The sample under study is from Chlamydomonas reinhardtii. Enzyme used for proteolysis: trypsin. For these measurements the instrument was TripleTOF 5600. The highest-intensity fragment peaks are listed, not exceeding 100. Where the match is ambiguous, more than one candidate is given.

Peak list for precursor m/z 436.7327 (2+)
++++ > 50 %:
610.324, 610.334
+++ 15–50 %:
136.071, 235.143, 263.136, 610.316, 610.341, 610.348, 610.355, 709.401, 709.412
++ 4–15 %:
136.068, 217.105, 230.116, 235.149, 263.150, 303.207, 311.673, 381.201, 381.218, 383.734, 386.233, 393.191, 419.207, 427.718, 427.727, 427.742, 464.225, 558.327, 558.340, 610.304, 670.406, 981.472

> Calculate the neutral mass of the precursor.
871.451 Da [(m/z − 1.00728) × 2].

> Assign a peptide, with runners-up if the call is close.
YVTQYAK (85%)

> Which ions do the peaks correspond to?
| m/z | ion |
|---|---|
| 610.316 | y5 |
| 235.143 | a2 |
| 263.136 | b2 |
| 709.401 | y6 |
| 381.218 | y3 |
| 427.727 | p-H2O++ |